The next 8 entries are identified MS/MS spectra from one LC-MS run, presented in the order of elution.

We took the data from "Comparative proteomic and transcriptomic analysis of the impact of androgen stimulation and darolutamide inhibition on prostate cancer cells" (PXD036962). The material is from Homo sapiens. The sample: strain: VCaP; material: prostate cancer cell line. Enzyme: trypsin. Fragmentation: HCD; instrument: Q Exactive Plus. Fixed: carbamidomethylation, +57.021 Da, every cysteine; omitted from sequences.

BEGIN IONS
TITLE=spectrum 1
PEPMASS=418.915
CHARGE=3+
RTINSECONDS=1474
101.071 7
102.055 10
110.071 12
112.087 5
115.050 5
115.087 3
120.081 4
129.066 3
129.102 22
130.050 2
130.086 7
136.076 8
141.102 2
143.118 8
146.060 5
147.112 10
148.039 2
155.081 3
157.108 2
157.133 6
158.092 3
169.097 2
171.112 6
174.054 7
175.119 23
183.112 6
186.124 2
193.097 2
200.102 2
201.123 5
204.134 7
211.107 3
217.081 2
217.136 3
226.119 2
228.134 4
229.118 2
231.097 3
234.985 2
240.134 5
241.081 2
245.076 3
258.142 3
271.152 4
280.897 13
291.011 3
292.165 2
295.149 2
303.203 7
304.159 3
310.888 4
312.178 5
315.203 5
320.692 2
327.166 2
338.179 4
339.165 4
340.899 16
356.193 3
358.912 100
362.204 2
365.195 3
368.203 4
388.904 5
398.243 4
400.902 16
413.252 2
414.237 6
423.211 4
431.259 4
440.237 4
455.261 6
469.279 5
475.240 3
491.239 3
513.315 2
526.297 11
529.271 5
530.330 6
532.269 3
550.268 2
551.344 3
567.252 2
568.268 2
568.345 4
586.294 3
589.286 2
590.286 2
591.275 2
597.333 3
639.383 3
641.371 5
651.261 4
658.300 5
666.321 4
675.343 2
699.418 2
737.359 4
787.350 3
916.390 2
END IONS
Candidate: KTGPAAAQVQVGK
Conf.: fairly confident, 90%
Other contenders: n/a
Annotation: y1-H2O = 129.102, b6 = 526.297, y1 = 147.112, y1-NH3 = 130.086, imm Q = 101.071, y3 = 303.203, y2 = 204.134, y4-NH3 = 414.237, y5 = 530.330, b5 = 455.261, b5^2+ = 228.134, y4 = 431.259, b7 = 597.333, y2-H2O = 186.124, y4-H2O = 413.252

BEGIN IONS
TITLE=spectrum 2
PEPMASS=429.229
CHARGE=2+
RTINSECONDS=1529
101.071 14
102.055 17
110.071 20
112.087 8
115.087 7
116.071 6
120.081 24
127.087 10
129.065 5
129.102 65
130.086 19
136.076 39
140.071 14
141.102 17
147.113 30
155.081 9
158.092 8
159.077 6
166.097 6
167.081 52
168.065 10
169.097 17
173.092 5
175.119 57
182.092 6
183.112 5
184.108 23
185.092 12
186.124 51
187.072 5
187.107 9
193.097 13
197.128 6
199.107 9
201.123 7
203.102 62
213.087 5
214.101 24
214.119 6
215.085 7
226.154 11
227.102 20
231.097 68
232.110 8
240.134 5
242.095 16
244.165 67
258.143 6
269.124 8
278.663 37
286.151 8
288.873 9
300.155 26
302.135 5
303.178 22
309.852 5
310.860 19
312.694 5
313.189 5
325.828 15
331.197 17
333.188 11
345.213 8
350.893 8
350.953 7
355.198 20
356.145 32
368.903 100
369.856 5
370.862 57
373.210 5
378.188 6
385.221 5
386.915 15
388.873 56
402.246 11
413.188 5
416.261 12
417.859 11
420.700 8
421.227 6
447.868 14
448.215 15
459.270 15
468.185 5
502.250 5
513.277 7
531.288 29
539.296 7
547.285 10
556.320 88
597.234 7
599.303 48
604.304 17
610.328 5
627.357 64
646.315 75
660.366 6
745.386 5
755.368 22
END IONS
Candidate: TEAPGNLR
Conf.: confident, 99%
Other contenders: n/a
Annotation: y5 = 556.320, b2 = 231.097, y6 = 627.357, a2 = 203.102, y1 = 175.119, y5^2+ = 278.663, imm E = 102.055, y4 = 459.270, y3 = 402.246, y1-NH3 = 158.092, imm R-NH3 = 112.087, int(PGN) = 269.124, y5-NH3 = 539.296, b2-H2O = 213.087, b3 = 302.135, y6-NH3 = 610.328, y3-NH3 = 385.221

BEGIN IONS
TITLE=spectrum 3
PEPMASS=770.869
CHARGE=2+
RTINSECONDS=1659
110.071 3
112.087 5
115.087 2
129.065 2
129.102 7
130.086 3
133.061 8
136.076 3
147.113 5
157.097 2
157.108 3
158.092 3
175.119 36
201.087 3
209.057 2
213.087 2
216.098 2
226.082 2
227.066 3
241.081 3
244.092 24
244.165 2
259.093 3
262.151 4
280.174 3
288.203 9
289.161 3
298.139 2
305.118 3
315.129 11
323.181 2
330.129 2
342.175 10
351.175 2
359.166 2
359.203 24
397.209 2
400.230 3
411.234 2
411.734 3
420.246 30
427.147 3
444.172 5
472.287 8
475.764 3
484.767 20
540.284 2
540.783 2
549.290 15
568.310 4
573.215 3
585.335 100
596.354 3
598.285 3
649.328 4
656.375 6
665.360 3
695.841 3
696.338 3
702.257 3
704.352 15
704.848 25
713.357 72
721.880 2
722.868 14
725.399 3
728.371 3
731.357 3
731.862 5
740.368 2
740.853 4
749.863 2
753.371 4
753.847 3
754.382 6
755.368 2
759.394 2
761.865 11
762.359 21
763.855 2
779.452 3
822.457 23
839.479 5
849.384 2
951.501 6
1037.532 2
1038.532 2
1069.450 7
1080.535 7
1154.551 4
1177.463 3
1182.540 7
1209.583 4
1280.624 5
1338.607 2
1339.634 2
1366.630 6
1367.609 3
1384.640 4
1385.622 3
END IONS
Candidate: DQAEEEPNRIPSR
Conf.: confident, 99%
Other contenders: n/a
Annotation: y12^2+ = 713.357, y1 = 175.119, y7^2+ = 420.246, y12-NH3^2+ = 704.848, b2 = 244.092, y3 = 359.203, y7-NH3 = 822.457, prec-NH3^2+ = 762.359, y8^2+ = 484.767, y9^2+ = 549.290, y12-H2O^2+ = 704.352, prec-H2O^2+ = 761.865, b3 = 315.129, y3-NH3 = 342.175, y4 = 472.287, b10 = 1182.540, y9-NH3 = 1080.535, b9 = 1069.450, y8-NH3 = 951.501, b12 = 1366.630, imm R-NH3 = 112.087, y7 = 839.479, b4 = 444.172, y11-NH3 = 1280.624, y11^2+ = 649.328, y10-NH3 = 1209.583, y2 = 262.151, int(EE) = 259.093, b2-NH3 = 227.066, b5 = 573.215, y1-NH3 = 158.092, y8-H2O^2+ = 475.764, int(AE) = 201.087, int(EE-H2O) = 241.081, y1-H2O = 157.108, y6-NH3 = 725.399, b4-NH3 = 427.147, b6 = 702.257, y7-NH3^2+ = 411.734, y9-H2O^2+ iso1 = 540.783, b2-H2O = 226.082, int(AEE) = 330.129, y9-H2O^2+ = 540.284, a2 = 216.098

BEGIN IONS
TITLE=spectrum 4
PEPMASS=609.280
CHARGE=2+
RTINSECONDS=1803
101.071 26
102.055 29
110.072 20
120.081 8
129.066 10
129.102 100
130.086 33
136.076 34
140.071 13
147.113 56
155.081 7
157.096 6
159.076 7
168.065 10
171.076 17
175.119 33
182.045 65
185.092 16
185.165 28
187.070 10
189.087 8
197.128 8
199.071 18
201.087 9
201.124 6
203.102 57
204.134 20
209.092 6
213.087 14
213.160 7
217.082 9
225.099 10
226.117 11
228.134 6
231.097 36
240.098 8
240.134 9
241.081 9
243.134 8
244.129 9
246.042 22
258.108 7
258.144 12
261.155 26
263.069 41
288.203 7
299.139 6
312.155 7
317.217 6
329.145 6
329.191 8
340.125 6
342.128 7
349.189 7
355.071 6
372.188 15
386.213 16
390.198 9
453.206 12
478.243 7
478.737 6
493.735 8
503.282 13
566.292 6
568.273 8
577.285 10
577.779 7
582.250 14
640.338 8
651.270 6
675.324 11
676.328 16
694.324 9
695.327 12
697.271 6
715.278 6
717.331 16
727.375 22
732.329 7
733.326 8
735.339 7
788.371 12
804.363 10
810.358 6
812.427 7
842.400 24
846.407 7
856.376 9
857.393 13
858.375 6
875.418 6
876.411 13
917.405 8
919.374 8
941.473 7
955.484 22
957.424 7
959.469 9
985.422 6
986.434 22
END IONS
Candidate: DM(ox)LDSHLENK
Conf.: confident, 99%
Other contenders: n/a
Annotation: y1-H2O = 129.102, y1 = 147.113, b2 = 263.069, y1-NH3 = 130.086, imm E = 102.055, y2 = 261.155, y7 = 842.400, y6 = 727.375, y8 = 955.484, imm H = 110.072, b2-CH4SO = 199.071, y3-H2O = 372.188, y4 = 503.282, int(LDSH) = 453.206, y2-NH3 = 244.129, y3 = 390.198, y5 = 640.338, b3-CH4SO = 312.155, y8^2+ = 478.243, int(DSH) = 340.125, b6 = 715.278, b6-CH4SO = 651.270

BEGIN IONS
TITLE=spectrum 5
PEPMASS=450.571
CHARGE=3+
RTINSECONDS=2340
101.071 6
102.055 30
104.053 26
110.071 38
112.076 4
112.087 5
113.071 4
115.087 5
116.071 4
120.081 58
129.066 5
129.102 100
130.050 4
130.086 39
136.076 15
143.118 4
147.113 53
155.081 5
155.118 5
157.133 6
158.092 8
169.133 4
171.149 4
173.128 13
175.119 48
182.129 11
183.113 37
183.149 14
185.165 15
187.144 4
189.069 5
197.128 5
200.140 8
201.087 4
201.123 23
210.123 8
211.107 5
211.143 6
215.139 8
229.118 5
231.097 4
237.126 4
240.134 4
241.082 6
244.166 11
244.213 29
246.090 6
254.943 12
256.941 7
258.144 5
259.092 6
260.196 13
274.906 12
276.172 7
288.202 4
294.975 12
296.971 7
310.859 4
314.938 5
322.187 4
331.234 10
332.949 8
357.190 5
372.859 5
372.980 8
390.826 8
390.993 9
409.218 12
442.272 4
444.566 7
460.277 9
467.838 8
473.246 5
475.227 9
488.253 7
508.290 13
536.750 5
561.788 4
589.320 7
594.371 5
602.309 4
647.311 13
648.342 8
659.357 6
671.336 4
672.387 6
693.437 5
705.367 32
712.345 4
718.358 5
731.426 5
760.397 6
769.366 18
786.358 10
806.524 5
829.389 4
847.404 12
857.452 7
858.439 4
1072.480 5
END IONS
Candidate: QVFKEEEEAIK
Conf.: confident, 99%
Other contenders: n/a
Annotation: y1-H2O = 129.102, imm F = 120.081, y1 = 147.113, y1-NH3 = 130.086, imm E = 102.055, y2 = 260.196, y7 = 847.404, y3 = 331.234, y4 = 460.277, b2-H2O = 210.123, a2 = 200.140, y8^2+ = 488.253, y5 = 589.320, prec-H2O^3+ = 444.566, a1 = 101.071, y6 = 718.358, b3-H2O = 357.190, b9-H2O^2+ = 536.750, b2-NH3 = 211.107, y9^2+ = 561.788, y7-H2O = 829.389

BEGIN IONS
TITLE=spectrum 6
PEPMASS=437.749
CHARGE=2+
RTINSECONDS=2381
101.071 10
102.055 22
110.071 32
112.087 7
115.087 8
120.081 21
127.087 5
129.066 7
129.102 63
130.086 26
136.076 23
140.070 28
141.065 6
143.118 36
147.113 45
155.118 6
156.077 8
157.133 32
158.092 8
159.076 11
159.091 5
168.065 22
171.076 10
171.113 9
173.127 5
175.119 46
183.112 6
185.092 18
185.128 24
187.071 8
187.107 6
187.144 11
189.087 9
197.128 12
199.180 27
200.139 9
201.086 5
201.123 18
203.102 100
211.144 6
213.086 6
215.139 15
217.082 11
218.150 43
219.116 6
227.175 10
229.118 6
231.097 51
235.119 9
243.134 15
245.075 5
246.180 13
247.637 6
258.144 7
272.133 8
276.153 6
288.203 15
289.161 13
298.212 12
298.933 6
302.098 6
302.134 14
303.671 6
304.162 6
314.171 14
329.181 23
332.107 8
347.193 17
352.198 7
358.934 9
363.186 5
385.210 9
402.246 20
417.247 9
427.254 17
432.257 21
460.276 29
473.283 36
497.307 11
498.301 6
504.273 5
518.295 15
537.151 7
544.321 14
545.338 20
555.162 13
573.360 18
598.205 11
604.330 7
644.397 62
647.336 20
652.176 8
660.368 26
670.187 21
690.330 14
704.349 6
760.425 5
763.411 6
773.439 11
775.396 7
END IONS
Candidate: TEALLEAK
Conf.: confident, 99%
Other contenders: n/a
Annotation: a2 = 203.102, y1-H2O = 129.102, y6 = 644.397, b2 = 231.097, y1 = 147.113, y2 = 218.150, y4 = 460.276, y1-NH3 = 130.086, y3-H2O = 329.181, imm E = 102.055, y2-NH3 = 201.123, y5 = 573.360, y3 = 347.193, int(EALL) = 427.254, int(EAL) = 314.171, b3 = 302.134, int(ALL) = 298.212, y7 = 773.439, y2-H2O = 200.139, b2-H2O = 213.086
Further peaks fit a co-eluting peptide: TDDLGSLR, charge 2, m/z 438.73; its peaks: y1 = 175.119, b2 = 217.082, y2 = 288.203, b3 = 332.107, y4 = 432.257, y5 = 545.338, y6 = 660.368, y7 = 775.396

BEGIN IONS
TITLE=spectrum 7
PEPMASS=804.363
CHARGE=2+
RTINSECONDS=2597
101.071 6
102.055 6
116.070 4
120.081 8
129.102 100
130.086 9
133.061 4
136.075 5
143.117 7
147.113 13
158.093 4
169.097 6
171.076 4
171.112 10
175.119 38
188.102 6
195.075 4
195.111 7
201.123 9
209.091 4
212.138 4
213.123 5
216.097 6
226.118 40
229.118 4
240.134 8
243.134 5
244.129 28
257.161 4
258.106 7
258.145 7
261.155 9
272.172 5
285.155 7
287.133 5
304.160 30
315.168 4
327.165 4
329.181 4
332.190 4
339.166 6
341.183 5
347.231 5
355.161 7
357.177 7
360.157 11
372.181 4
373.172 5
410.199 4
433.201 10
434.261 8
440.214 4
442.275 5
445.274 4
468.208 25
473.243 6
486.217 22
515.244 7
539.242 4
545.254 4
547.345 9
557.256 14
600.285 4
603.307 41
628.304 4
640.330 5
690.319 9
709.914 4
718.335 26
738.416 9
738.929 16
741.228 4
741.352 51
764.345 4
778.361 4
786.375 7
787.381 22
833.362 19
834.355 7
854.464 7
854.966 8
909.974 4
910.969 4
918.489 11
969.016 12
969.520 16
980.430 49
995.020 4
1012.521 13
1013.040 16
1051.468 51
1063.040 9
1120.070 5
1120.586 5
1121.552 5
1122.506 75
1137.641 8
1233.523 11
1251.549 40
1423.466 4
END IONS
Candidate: (ac)-ADKEAAFDDAVEER
Conf.: confident, 99%
Other contenders: n/a
Annotation: y10 = 1122.506, y9 = 1051.468, y8 = 980.430, y5 = 603.307, y11 = 1251.549, y1 = 175.119, y2 = 304.160, int(DK) = 244.129, y6 = 718.335, b4-H2O = 468.208, b4 = 486.217, y7 = 833.362, b5 = 557.256, y11-H2O = 1233.523, y3 = 433.201, int(AV) = 171.112, y12^2+ = 690.319, int(VE-CO) = 201.123, imm F = 120.081, int(KE-H2O) = 240.134, y4-NH3 = 515.244, b3 = 357.177, int(DKE-H2O) = 355.161, int(AV-CO) = 143.117, int(KE) = 258.145, imm E = 102.055, b3-H2O = 339.166, int(DKE) = 373.172, y2-NH3 = 287.133, int(VE) = 229.118, b5-H2O = 539.242, a3 = 329.181, y1-NH3 = 158.093

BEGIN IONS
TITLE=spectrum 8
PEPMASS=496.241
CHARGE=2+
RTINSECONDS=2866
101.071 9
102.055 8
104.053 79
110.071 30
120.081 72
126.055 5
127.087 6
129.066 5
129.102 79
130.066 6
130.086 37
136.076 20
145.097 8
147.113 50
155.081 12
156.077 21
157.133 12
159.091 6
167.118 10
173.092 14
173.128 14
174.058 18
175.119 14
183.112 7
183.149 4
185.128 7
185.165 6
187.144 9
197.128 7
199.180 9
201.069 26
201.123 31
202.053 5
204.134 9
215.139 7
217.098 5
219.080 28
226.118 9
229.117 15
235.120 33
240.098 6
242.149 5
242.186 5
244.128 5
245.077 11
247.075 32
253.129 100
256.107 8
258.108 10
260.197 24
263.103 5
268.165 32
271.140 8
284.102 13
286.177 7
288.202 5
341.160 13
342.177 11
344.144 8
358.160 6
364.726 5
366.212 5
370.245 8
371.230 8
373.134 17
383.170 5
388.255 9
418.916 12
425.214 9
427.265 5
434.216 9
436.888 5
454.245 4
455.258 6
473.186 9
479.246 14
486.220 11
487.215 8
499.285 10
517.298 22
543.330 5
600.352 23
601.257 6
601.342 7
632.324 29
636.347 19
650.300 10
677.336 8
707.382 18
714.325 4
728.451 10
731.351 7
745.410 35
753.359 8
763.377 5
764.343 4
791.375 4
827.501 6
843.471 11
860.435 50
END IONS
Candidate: MDLDEQLK
Conf.: confident, 99%
Other contenders: n/a
Annotation: y1-H2O = 129.102, imm M = 104.053, y7 = 860.435, y1 = 147.113, y1-NH3 = 130.086, y6 = 745.410, b2 = 247.075, y5 = 632.324, a2 = 219.080, y2 = 260.197, y4 = 517.298, int(DEQ) = 373.134, int(LDEQ) = 486.220, y4-H2O = 499.285, y3 = 388.255, imm Q = 101.071, int(DLDE) = 473.186, int(DLD) = 344.144, imm E = 102.055, y3-NH3 = 371.230, y3-H2O = 370.245, int(LDE) = 358.160, y2-H2O = 242.186